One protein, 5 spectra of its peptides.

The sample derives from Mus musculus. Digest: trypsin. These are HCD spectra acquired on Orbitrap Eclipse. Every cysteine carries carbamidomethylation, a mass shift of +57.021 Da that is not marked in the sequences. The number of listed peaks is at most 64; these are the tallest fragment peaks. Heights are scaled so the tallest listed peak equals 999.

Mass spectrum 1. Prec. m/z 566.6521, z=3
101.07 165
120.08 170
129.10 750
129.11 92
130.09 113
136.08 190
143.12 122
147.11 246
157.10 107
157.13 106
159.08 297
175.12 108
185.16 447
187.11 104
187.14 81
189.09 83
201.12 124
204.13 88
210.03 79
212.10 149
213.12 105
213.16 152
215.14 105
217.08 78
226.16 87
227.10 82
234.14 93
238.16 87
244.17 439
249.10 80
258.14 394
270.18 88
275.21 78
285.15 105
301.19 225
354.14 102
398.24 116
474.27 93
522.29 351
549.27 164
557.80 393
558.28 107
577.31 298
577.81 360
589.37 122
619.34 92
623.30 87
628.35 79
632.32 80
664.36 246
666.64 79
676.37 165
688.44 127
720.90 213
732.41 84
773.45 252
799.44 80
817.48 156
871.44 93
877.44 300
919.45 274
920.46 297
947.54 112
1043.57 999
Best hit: TGVIGVQPEEVTAAAKK
Confidence: high
Alternative assignments: none found
Ions assigned:
101.07 165 Imm-Q
120.08 170 ?
129.10 750 y1-H2O
129.11 92 ?
130.09 113 y1-NH3
136.08 190 ?
143.12 122 ?
147.11 246 y1
157.10 107 ?
157.13 106 ?
159.08 297 b2
175.12 108 ?
185.16 447 ?
187.11 104 ?
187.14 81 ?
189.09 83 ?
201.12 124 ?
204.13 88 ?
210.03 79 ?
212.10 149 ?
213.12 105 ?
213.16 152 ?
215.14 105 ?
217.08 78 ?
226.16 87 ?
227.10 82 ?
234.14 93 ?
238.16 87 ?
244.17 439 ?
249.10 80 ?
258.14 394 b3
270.18 88 int(GVI)
275.21 78 y2
285.15 105 int(GVQ)
301.19 225 ?
354.14 102 ?
398.24 116 int(IGVQ)
474.27 93 ?
522.29 351 y10^2
549.27 164 ?
557.80 393 ?
558.28 107 ?
577.31 298 y11-H2O^2
577.81 360 y11-NH3^2
589.37 122 y6
619.34 92 ?
623.30 87 ?
628.35 79 ?
632.32 80 ?
664.36 246 y13^2
666.64 79 ?
676.37 165 ?
688.44 127 y7
720.90 213 y14^2
732.41 84 ?
773.45 252 ?
799.44 80 ?
817.48 156 y8
871.44 93 ?
877.44 300 ?
919.45 274 ?
920.46 297 ?
947.54 112 ?
1043.57 999 y10

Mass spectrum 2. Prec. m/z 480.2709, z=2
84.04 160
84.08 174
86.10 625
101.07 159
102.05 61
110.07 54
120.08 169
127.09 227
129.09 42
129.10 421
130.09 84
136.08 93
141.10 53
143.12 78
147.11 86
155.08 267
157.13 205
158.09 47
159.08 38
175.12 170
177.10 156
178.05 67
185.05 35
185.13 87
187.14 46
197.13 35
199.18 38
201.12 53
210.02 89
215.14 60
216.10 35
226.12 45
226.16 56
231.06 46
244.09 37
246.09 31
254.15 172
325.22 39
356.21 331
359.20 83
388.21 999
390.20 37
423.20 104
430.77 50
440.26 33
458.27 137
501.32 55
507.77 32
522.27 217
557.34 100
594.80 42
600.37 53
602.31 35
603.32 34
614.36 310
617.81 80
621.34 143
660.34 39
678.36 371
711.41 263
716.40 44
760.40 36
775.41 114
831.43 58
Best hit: IAPGVVTM[Oxidation]R
Confidence: high
Alternative assignments: none found
Ions assigned:
84.04 160 ?
84.08 174 ?
86.10 625 Imm-L/I
101.07 159 ?
102.05 61 ?
110.07 54 ?
120.08 169 ?
127.09 227 ?
129.09 42 ?
129.10 421 ?
130.09 84 ?
136.08 93 ?
141.10 53 ?
143.12 78 ?
147.11 86 ?
155.08 267 ?
157.13 205 a2
158.09 47 y1-NH3
159.08 38 ?
175.12 170 y1
177.10 156 ?
178.05 67 ?
185.05 35 ?
185.13 87 b2
187.14 46 ?
197.13 35 ?
199.18 38 ?
201.12 53 ?
210.02 89 ?
215.14 60 ?
216.10 35 ?
226.12 45 int(APG)
226.16 56 ?
231.06 46 ?
244.09 37 ?
246.09 31 ?
254.15 172 int(PGV)
325.22 39 ?
356.21 331 y7-CH4SO^2
359.20 83 y3-CH4SO
388.21 999 y7^2
390.20 37 ?
423.20 104 y3
430.77 50 ?
440.26 33 ?
458.27 137 y4-CH4SO
501.32 55 ?
507.77 32 ?
522.27 217 y4
557.34 100 y5-CH4SO
594.80 42 ?
600.37 53 ?
602.31 35 ?
603.32 34 ?
614.36 310 y6-CH4SO
617.81 80 ?
621.34 143 y5
660.34 39 y6-H2O
678.36 371 y6
711.41 263 y7-CH4SO
716.40 44 ?
760.40 36 ?
775.41 114 y7
831.43 58 ?

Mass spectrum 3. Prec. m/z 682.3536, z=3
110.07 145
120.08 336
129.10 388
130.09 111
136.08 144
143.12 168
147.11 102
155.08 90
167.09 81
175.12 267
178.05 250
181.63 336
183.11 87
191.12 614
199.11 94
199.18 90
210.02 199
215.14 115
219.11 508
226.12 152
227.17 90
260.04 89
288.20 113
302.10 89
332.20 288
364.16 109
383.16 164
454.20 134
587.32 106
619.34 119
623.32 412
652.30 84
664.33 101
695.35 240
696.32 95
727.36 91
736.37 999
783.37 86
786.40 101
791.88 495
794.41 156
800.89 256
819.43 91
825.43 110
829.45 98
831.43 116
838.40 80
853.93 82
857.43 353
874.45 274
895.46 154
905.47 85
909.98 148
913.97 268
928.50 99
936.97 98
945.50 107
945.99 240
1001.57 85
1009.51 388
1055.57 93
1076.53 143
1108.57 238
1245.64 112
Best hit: AFLIEPEHVNTVGYGKDR
Confidence: high
Alternative assignments: none found
Ions assigned:
110.07 145 Imm-H
120.08 336 Imm-F
129.10 388 ?
130.09 111 ?
136.08 144 Imm-Y
143.12 168 ?
147.11 102 ?
155.08 90 ?
167.09 81 ?
175.12 267 y1
178.05 250 ?
181.63 336 ?
183.11 87 ?
191.12 614 a2
199.11 94 ?
199.18 90 int(LI-CO)
210.02 199 ?
215.14 115 ?
219.11 508 b2
226.12 152 ?
227.17 90 int(LI)
260.04 89 ?
288.20 113 ?
302.10 89 ?
332.20 288 b3
364.16 109 int(PEH)
383.16 164 ?
454.20 134 ?
587.32 106 ?
619.34 119 ?
623.32 412 y11^2
652.30 84 ?
664.33 101 ?
695.35 240 y6
696.32 95 ?
727.36 91 y13-H2O^2
736.37 999 y13^2
783.37 86 ?
786.40 101 ?
791.88 495 y14-H2O^2
794.41 156 y7
800.89 256 y14^2
819.43 91 ?
825.43 110 ?
829.45 98 ?
831.43 116 ?
838.40 80 ?
853.93 82 ?
857.43 353 y15^2
874.45 274 ?
895.46 154 y8
905.47 85 ?
909.98 148 ?
913.97 268 y16^2
928.50 99 ?
936.97 98 ?
945.50 107 ?
945.99 240 ?
1001.57 85 ?
1009.51 388 y9
1055.57 93 ?
1076.53 143 ?
1108.57 238 y10
1245.64 112 y11

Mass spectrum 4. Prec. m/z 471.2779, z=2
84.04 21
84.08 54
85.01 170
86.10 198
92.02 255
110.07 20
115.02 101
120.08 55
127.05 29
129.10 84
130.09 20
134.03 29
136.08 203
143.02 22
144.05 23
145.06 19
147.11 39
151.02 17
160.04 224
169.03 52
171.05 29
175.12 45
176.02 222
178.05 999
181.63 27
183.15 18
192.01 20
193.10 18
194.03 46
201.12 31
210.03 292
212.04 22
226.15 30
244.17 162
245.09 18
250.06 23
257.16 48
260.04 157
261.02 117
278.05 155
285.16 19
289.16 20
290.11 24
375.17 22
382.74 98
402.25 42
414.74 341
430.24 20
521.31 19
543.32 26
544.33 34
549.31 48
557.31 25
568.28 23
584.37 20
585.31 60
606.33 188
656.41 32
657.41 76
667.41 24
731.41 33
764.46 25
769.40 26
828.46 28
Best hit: LPM[Oxidation]NLLPK
Confidence: high
Alternative assignments: none found
Ions assigned:
84.04 21 ?
84.08 54 Imm-K-NH3
85.01 170 ?
86.10 198 Imm-L/I
92.02 255 ?
110.07 20 ?
115.02 101 ?
120.08 55 ?
127.05 29 ?
129.10 84 y1-H2O
130.09 20 y1-NH3
134.03 29 ?
136.08 203 ?
143.02 22 ?
144.05 23 ?
145.06 19 ?
147.11 39 y1
151.02 17 ?
160.04 224 ?
169.03 52 ?
171.05 29 ?
175.12 45 ?
176.02 222 ?
178.05 999 ?
181.63 27 ?
183.15 18 a2
192.01 20 ?
193.10 18 ?
194.03 46 ?
201.12 31 ?
210.03 292 ?
212.04 22 ?
226.15 30 y2-H2O
244.17 162 y2
245.09 18 ?
250.06 23 ?
257.16 48 ?
260.04 157 ?
261.02 117 ?
278.05 155 ?
285.16 19 ?
289.16 20 ?
290.11 24 ?
375.17 22 ?
382.74 98 y7-CH4SO^2
402.25 42 ?
414.74 341 y7^2
430.24 20 ?
521.31 19 b5-CH4SO
543.32 26 ?
544.33 34 ?
549.31 48 ?
557.31 25 a5
568.28 23 b5-NH3
584.37 20 y5
585.31 60 b5
606.33 188 ?
656.41 32 ?
657.41 76 ?
667.41 24 y6-CH4SO
731.41 33 y6
764.46 25 y7-CH4SO
769.40 26 ?
828.46 28 y7

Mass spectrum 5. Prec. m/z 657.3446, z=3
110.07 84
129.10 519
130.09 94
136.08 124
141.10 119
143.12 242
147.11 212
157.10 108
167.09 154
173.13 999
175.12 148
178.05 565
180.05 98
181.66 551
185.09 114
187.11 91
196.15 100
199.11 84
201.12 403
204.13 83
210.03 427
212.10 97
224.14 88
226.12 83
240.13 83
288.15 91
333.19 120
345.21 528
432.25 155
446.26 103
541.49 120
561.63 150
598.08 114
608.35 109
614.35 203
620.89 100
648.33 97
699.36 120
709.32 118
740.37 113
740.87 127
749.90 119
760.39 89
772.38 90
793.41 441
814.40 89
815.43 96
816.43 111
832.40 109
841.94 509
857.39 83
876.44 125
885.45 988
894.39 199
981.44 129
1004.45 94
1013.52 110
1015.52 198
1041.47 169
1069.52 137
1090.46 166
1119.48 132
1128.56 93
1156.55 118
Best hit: TVSPSTIRDGPSSAPATPTK
Confidence: high
Alternative assignments: none found
Ions assigned:
110.07 84 ?
129.10 519 y1-H2O
130.09 94 y1-NH3
136.08 124 ?
141.10 119 ?
143.12 242 ?
147.11 212 y1
157.10 108 int(SP-CO)
167.09 154 ?
173.13 999 a2
175.12 148 ?
178.05 565 ?
180.05 98 ?
181.66 551 ?
185.09 114 int(SP)
187.11 91 int(VS)
196.15 100 ?
199.11 84 int(TP)
201.12 403 b2
204.13 83 ?
210.03 427 ?
212.10 97 ?
224.14 88 ?
226.12 83 ?
240.13 83 int(APA)
288.15 91 b3
333.19 120 ?
345.21 528 y3
432.25 155 ?
446.26 103 y4
541.49 120 ?
561.63 150 y17^3
598.08 114 ?
608.35 109 ?
614.35 203 y6
620.89 100 ?
648.33 97 ?
699.36 120 ?
709.32 118 ?
740.37 113 ?
740.87 127 ?
749.90 119 y15^2
760.39 89 ?
772.38 90 ?
793.41 441 y16^2
814.40 89 ?
815.43 96 ?
816.43 111 ?
832.40 109 ?
841.94 509 y17^2
857.39 83 ?
876.44 125 y18-H2O^2
885.45 988 y18^2
894.39 199 ?
981.44 129 ?
1004.45 94 ?
1013.52 110 y11
1015.52 198 ?
1041.47 169 ?
1069.52 137 ?
1090.46 166 ?
1119.48 132 ?
1128.56 93 ?
1156.55 118 ?

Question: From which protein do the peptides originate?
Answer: Deubiquitinating protein VCPIP1 (Vcpip1, Q8CDG3).

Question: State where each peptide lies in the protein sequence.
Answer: AFLIEPEHVNTVGYGKDR (166-183), LPMNLLPK (368-375), TGVIGVQPEEVTAAAKK (442-458), TVSPSTIRDGPSSAPATPTK (744-763), IAPGVVTMR (1083-1091).

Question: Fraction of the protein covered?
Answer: 6% of the sequence (72 out of 1220 residues).